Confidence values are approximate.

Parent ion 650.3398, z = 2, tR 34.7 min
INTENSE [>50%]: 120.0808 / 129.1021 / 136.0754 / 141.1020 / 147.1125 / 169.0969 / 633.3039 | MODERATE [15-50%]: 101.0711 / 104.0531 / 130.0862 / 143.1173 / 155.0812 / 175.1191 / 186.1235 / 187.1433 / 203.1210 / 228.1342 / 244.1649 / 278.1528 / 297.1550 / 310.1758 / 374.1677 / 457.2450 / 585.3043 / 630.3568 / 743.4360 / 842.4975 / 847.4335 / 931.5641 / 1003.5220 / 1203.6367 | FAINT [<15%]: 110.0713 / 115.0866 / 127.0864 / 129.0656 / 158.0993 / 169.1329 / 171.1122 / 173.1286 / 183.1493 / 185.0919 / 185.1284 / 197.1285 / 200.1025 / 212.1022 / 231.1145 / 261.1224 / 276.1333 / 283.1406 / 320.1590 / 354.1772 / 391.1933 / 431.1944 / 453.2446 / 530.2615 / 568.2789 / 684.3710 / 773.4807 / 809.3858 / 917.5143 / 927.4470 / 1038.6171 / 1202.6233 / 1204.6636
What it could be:
* PAQGVYVQFYK (confidence 99%)
Modifications: none; Calculated mass: 1298.6659 Da; Intensity explained: 51%; Bond coverage: 10 of 10; From protein: glutamate decarboxylase (PCOR1329_LOCUS75445, A0ABN9XC93); Protein positions: 326-336; Neutral mass: 1298.665 Da; Residues whose order the peaks leave open: none
Ion assignments: 147.1125 y1; 310.1758 y2; 457.2450 y3; 585.3043 y4; 684.3710 y5; 847.4335 y6; 1003.5220 y8; 1202.6233 y10; 169.0969 b2; 297.1550 b3; 354.1772 b4; 453.2446 b5; 129.1021 y1-H2O; 130.0862 y1-NH3; 568.2789 y4-NH3; 141.1020 a2; 320.1590 int(GVY); 101.0711 imm. Q; 120.0808 imm. F; 136.0754 imm. Y; 1203.6367 y10+i

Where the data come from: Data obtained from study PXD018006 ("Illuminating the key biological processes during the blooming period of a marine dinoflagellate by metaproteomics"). The analysed material came from Prorocentrum donghaiense. Conditions of this sample: material: cells (field phytoplankton); setting: coastal sea, dinoflagellate bloom area; extract: tryptic peptides, high-pH reversed-phase fraction. Protease used: trypsin. MS instrument: Q Exactive HF | fragmentation: HCD.